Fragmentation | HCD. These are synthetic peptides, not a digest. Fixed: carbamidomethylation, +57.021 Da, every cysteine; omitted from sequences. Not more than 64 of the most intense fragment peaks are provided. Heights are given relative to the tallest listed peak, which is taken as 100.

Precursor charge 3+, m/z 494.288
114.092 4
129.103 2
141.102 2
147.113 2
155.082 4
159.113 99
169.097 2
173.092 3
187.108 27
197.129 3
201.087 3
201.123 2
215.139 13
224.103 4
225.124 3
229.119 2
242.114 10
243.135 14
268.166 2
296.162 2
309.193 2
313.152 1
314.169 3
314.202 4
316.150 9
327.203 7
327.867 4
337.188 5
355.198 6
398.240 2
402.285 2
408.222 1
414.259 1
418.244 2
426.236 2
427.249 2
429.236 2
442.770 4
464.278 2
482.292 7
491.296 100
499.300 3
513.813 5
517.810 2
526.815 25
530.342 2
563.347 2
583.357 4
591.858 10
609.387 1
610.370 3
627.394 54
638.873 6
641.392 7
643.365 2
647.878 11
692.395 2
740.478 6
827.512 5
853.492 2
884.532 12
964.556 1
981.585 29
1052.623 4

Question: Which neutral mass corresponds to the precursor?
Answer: Taking the proton mass 1.00728 off the m/z and then multiplying by 3 gives 1479.842 Da.

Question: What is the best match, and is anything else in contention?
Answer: SVELAPGSLPQRVK
Confidence: firm

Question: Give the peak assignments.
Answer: 147.113 is y1, 402.285 is y3, 530.342 is y4, 627.394 is y5, 314.202 is y5 2+, 740.478 is y6, 827.512 is y7, 414.259 is y7 2+, 884.532 is y8, 442.770 is y8 2+, 981.585 is y9, 491.296 is y9 2+, 1052.623 is y10, 526.815 is y10 2+, 583.357 is y11 2+, 647.878 is y12 2+, 187.108 is b2, 316.150 is b3, 429.236 is b4, 129.103 is y1-H2O, 610.370 is y5-NH3, 964.556 is y9-NH3, 482.292 is y9-H2O 2+, 517.810 is y10-H2O 2+, 638.873 is y12-H2O 2+, 169.097 is b2-H2O, 159.113 is a2, 155.082 is PG internal, 201.123 is SL internal, 215.139 is EL-CO internal, 224.103 is PGS-H2O internal, 225.124 is EL-H2O internal, 229.119 is VE internal, 242.114 is PGS internal, 243.135 is EL internal, 296.162 is ELA-H2O internal, 313.152 is APGS internal, 314.169 is ELA internal, 355.198 is PGSL internal, 426.236 is SLPQ internal

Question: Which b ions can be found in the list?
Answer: b2, b3 and b4.